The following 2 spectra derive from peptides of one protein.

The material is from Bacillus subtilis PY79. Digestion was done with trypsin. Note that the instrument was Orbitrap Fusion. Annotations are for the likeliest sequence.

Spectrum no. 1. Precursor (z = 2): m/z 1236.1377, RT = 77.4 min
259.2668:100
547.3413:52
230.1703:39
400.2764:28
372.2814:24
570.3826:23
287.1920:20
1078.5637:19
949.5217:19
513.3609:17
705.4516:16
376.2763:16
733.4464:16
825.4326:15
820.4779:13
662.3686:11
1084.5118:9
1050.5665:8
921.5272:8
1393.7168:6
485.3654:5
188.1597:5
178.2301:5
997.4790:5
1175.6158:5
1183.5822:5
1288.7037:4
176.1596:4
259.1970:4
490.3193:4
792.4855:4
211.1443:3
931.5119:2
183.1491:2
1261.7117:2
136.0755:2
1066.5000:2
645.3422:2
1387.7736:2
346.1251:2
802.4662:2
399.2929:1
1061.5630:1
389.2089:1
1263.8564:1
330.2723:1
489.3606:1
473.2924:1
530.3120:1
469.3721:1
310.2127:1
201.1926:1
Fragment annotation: 376.2763 y1 | 490.3193 y2 | 547.3413 y3 | 662.3686 y4 | 825.4326 y5 | 997.4790 y7 | 1084.5118 y8 | 1183.5822 y9 | 1393.7168 y11 | 287.1920 b1 | 400.2764 b2 | 513.3609 b3 | 570.3826 b4 | 733.4464 b5 | 820.4779 b6 | 949.5217 b7 | 1078.5637 b8 | 1175.6158 b9 | 1288.7037 b10 | 1387.7736 b11 | 473.2924 y2-17 | 530.3120 y3-17 | 645.3422 y4-17 | 1066.5000 y8-18 | 802.4662 b6-18 | 931.5119 b7-18 | 259.1970 a1 | 372.2814 a2 | 485.3654 a3 | 705.4516 a5 | 792.4855 a6 | 921.5272 a7 | 1050.5665 a8 | 183.1491 internal PL-28 | 211.1443 internal PL | 310.2127 internal PLV | 346.1251 internal SEE | 136.0755 immonium Y | 230.1703 whole tag
Interpretation: [TMT6plex]-GILGYSEEPLVSGDYN[Deamidated]GNK[TMT6plex]
Match probability: 0.99

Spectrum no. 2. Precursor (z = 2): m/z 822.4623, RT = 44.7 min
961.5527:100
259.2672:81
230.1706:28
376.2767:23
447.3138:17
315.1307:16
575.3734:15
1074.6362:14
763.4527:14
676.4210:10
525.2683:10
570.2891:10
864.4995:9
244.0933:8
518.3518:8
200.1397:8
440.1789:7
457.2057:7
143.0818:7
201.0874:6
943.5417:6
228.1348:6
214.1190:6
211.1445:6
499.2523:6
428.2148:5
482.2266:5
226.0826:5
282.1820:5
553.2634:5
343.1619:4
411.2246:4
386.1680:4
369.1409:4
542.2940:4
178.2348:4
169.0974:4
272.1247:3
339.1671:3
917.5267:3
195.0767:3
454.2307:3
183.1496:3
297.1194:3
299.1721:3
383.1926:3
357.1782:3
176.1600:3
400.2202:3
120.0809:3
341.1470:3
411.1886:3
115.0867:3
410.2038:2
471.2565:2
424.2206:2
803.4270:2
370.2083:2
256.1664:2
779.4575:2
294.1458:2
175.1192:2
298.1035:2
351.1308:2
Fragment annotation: 376.2767 y1 | 447.3138 y2 | 518.3518 y3 | 575.3734 y4 | 676.4210 y5 | 763.4527 y6 | 864.4995 y7 | 961.5527 y8 | 1074.6362 y9 | 143.0818 b2 | 214.1190 b3 | 343.1619 b4 | 457.2057 b5 | 570.2891 b6 | 943.5417 y8-18 | 440.1789 b5-17 | 553.2634 b6-17 | 115.0867 a2 | 542.2940 a6 | 183.1496 internal IP-28 | 200.1397 internal NI-28 | 201.0874 internal AE | 211.1445 internal IP | 226.0826 internal EN-18 | 228.1348 internal NI | 244.0933 internal EN | 272.1247 internal AAE | 297.1194 internal AEN-18 | 315.1307 internal AEN | 339.1671 internal ENI-18 | 357.1782 internal ENI | 386.1680 internal AAEN | 428.2148 internal AENI | 230.1706 whole tag
Interpretation: AAAENIIPTSTGAAK[TMT6plex]
Match probability: 0.99

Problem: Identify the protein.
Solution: Glyceraldehyde-3-phosphate dehydrogenase 1 (gapA, P09124).

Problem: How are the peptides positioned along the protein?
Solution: AAAENIIPTSTGAAK (200-214), GILGYSEEPLVSGDYNGNK (271-289).

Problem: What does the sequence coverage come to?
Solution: Out of 335 residues, 34; that is 10%.